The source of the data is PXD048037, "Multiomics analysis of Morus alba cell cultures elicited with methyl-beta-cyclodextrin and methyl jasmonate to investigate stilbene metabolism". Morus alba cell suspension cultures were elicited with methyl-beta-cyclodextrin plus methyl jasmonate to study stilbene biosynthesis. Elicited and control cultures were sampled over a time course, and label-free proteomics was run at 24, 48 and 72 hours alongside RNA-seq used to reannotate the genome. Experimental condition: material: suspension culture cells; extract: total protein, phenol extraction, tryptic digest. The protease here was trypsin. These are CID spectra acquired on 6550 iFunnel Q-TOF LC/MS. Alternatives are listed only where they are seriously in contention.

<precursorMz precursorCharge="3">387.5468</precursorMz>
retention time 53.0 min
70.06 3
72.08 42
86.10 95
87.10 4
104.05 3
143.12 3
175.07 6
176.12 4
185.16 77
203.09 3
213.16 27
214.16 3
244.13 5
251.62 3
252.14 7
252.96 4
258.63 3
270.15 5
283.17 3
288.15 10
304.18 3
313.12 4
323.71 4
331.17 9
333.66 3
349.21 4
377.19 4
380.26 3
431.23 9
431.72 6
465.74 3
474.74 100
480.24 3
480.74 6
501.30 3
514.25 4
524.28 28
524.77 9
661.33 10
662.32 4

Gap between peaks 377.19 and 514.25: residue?
Between the peaks lies a gap of 137.06, matching histidine (H), for which the residue mass is 137.06.

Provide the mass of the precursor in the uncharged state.
Computed: 1159.619 Da. Method: (m/z − 1.00728) × 3.

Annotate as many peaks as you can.
ion	m/z
imm V	72.08
imm L/I	86.10
imm M	104.05
a2+	185.16
b2+	213.16
int. SSL	288.15
y5++	331.17
y3+	377.19
y7++	431.23
y8-H2O++	465.74
y8++	474.74
y4+	514.25
y9++	524.28
y5+	661.33

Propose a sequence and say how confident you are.
LVSSLFHMAR
Assignment confidence: confident, 99%

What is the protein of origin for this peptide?
Vacuolar protein sorting-associated protein 4 (L484_022368, W9QRN7, Morus notabilis), residues 211 to 220.

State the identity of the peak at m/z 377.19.
It is y3+ at m/z 377.19: the last 3 residues (MAR), charge 1+.

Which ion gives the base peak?
Assignment for m/z 474.74: y8++, i.e. the last 8 residues (SSLFHMAR), charge 2+.

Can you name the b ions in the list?
b2.